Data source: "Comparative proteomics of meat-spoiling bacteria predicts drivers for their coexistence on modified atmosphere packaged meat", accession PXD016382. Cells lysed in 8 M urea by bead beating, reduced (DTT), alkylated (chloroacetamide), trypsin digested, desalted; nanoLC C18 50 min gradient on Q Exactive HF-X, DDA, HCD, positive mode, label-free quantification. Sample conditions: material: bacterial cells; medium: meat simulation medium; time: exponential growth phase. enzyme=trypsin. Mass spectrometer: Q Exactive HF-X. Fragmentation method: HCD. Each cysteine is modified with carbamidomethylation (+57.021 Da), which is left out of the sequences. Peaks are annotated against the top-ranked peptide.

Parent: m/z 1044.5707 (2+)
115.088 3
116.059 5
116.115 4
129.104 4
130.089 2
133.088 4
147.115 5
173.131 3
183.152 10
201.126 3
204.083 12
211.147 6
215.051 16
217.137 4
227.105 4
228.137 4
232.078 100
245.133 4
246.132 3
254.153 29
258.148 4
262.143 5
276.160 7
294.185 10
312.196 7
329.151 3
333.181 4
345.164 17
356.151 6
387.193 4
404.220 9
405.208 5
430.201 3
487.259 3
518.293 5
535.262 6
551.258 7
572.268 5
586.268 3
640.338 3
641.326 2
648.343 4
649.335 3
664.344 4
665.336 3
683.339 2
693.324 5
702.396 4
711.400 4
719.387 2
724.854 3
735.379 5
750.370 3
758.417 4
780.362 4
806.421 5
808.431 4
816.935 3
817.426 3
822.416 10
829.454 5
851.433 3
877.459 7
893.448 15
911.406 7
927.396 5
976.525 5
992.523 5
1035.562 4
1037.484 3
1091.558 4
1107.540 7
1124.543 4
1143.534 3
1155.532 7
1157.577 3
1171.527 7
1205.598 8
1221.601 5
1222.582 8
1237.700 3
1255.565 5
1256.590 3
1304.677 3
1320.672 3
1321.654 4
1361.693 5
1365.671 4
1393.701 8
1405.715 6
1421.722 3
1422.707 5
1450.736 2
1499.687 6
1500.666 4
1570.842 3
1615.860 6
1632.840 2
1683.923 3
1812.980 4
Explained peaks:
147.115 → y1 +K
276.160 → y2 +E
405.208 → y3 +E
518.293 → y4 +L
649.335 → y5 +M
750.370 → y6 +T
851.433 → y7 +T
228.137 → b3 +VGA
1237.700 → b12
1570.842 → b15 +TTM
1683.923 → b16 +L
1812.980 → b17 +E
130.089 → y1-NH3
258.148 → y2-H2O
387.193 → y3-H2O
711.400 → b14-H2O(2+)
129.104 → a2
1035.562 → prec-H2O(2+)
Call: VGALANVVRDEITTMLEEK 90%
Formula: C89H154N24O31S; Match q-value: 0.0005; Source protein: Phenylalanine--tRNA ligase alpha subunit (pheS, A0AAW8RBE6); Taxon: Carnobacterium divergens
Another precursor seems to contribute: ACIPEESIHSM(+15.99)PFPITVNDVASAIMAADK, charge 3, m/z 1044.18; its peaks: b2 232.078, y2 262.143, y3 333.181, b3 345.164, y4 404.220, y5 535.262, y6 648.343, y7 719.387, y8 806.421, y9 877.459, y10 976.525, b9 1037.484, y11 1091.558, y12 1205.598, y13 1304.677, y14 1405.715, y16 1615.860